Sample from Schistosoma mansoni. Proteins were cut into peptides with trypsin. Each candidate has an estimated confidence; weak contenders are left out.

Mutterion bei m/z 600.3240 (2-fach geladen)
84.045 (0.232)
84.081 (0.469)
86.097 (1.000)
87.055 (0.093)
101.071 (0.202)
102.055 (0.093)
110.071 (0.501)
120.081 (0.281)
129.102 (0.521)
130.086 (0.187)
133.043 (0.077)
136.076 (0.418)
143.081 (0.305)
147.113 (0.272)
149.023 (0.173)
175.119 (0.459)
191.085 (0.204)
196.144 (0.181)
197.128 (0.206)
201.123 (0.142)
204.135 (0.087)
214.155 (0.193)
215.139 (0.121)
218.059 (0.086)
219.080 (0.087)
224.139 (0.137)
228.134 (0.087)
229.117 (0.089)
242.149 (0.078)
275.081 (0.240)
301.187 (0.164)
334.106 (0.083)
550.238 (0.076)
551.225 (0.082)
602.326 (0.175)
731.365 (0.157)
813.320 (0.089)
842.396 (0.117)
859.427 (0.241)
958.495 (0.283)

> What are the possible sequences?
QLVQEAQLDR [99%]

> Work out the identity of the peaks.
imm. E-H2O 84.045, imm. L/I 86.097, a1 101.071, imm. E 102.055, y1 175.119, a2 214.155, b2-H2O 224.139, b2 242.149, y5 602.326, y6 731.365, y7-NH3 842.396, y7 859.427, y8 958.495

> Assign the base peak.
Ion imm. L/I is the peak at m/z 86.097: the immonium ion of leucine or isoleucine.

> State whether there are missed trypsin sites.
Missed cleavages: none.

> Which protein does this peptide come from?
Putative leucine-rich repeat-containing protein (G4VF95), residues 392 to 401.

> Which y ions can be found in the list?
y1, y5, y6, y7 and y8.